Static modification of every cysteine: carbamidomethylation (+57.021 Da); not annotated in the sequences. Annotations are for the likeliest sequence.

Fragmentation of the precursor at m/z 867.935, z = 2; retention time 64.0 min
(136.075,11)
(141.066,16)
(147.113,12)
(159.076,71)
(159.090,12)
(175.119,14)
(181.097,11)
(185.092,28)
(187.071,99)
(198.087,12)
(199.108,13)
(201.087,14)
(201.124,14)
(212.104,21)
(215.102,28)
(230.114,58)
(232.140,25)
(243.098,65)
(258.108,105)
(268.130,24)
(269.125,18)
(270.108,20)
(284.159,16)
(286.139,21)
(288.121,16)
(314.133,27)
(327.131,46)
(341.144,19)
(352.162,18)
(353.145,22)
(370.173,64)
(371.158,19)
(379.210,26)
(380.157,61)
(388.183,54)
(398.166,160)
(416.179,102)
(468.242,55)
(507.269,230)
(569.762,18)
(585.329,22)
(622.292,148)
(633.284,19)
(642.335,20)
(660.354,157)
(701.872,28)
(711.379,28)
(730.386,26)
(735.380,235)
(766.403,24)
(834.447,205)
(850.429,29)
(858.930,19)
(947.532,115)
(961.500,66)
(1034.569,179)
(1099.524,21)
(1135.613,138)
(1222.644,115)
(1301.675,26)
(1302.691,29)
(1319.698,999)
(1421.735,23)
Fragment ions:
y1 +R	175.119
y2 +G	232.140
y3 +F	379.210
y4 +Q	507.269
y5 +D	622.292
y6 +L	735.380
y7 +V	834.447
y8 +L	947.532
y9 +S	1034.569
y10 +T	1135.613
y11 +S	1222.644
y12 +P	1319.698
y12++	660.354
b2 +GE	187.071
b3 +A	258.108
b5 +GT	416.179
y12-H2O	1301.675
y13-H2O++	701.872
y14-H2O++	730.386
b5-H2O	398.166
a2	159.076
a3	230.114
a5	388.183
precursor-H2O++	858.930
int TP-H2O	181.097
int PS	185.092
int TP	199.108
int EA	201.087
int SL	201.124
int TPS-H2O	268.130
int TPS	286.139
int PSTSLV	585.329
Proposed sequence: GEAGTPSTSLVLDQFGR 0.99
Theoretical neutral mass: 1733.8584 Da
Explained intensity: 80%
Bond coverage: 14 of 16
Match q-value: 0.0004
Measured neutral mass: 1733.855 Da

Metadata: Digestion of the proteins employed trypsin. Acquisition: HCD on Q Exactive.